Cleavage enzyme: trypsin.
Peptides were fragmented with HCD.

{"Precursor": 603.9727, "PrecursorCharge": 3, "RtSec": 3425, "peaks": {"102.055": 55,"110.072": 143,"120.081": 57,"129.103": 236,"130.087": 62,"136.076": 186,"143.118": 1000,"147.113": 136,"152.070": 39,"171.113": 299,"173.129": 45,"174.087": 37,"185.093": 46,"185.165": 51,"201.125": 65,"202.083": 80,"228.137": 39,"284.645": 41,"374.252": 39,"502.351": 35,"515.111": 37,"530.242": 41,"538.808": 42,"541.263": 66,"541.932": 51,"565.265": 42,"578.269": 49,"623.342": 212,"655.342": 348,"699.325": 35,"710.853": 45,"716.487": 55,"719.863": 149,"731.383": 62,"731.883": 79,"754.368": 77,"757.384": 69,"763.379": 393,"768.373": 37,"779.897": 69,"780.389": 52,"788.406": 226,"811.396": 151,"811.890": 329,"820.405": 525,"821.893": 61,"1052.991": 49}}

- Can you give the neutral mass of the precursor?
  The calculation (m/z − 1.00728) × 3 returns 1808.896 Da.

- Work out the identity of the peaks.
  147.113 → y1 +K
374.252 → y3 +RA
502.351 → y4 +K
716.487 → y6 +TL
655.342 → y11++
719.863 → y12++ +E
763.379 → y13++ +S
820.405 → y14++ +N
171.113 → b2 +GL
129.103 → y1-H2O
130.087 → y1-NH3
201.125 → y2-NH3
623.342 → y11-CH4SO++
710.853 → y12-H2O++
731.383 → y13-CH4SO++
754.368 → y13-H2O++
788.406 → y14-CH4SO++
811.396 → y14-H2O++
811.890 → y14-NH3++
143.118 → a2
174.087 → internal NS-CO
202.083 → internal NS
228.137 → internal LN
102.055 → immonium E
731.883 → y13-CH4SO++ iso1

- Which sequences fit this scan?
  GLNSESM[Oxidation]TEETLKRAK (confidence 0.99)

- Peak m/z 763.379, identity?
  The peak at m/z 763.379 is y13++: the last 13 residues (SESMTEETLKRAK), charge 2+.

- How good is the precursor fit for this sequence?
  The error is +1.3 ppm relative to the theoretical m/z of 603.9719.